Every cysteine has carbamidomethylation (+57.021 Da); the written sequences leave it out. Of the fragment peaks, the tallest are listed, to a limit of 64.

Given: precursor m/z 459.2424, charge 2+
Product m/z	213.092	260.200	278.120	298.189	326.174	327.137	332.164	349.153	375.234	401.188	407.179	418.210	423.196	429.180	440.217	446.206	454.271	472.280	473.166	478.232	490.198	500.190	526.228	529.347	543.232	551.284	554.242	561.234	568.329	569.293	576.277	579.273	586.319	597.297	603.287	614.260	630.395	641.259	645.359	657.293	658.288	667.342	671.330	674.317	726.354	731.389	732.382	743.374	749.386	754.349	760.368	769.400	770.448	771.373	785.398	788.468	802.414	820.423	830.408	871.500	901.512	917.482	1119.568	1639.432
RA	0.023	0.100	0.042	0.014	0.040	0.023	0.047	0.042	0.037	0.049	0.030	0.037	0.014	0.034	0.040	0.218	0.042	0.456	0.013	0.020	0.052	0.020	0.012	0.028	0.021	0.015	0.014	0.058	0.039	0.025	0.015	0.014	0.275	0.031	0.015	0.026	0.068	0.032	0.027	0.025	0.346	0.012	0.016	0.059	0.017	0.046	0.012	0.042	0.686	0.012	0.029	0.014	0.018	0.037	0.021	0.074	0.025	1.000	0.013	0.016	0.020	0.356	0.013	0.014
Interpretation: PAYNPDLK, 0.99
Modified residues: none; Elemental formula: C42H64N10O13; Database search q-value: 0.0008; Order not fixed by the main ion series: none
Interpreted peaks: 260.200 (y_2) | 326.174 (int(PDL)) | 332.164 (b_3) | 349.153 (int(AYN)) | 375.234 (y_3) | 418.210 (a_4) | 429.180 (b_4-NH3) | 440.217 (int(NPDL)) | 446.206 (b_4) | 454.271 (y_4-H2O) | 472.280 (y_4) | 490.198 (int(YNPD)) | 526.228 (b_5-NH3) | 569.293 (y_5-NH3) | 586.319 (y_5) | 641.259 (b_6-NH3) | 658.288 (b_6) | 731.389 (y_6-H2O) | 743.374 (a_7) | 749.386 (y_6) | 754.349 (b_7-NH3) | 771.373 (b_7) | 802.414 (y_7-H2O) | 820.423 (y_7) | 917.482 (precursor)

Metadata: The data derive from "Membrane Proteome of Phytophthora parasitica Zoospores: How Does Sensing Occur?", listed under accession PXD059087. The sample derives from Phytophthora nicotianae. Recorded for this sample: material: zoospore flagella membrane fraction; time: zoospore stage; medium: V8 liquid medium, then 2% water agar for 7 days, zoospores released in water; extract: membrane-enriched (Mem-PER), SDS-PAGE gel band in-gel tryptic digest. Digestion of the proteins employed trypsin. Instrument: timsTOF Pro.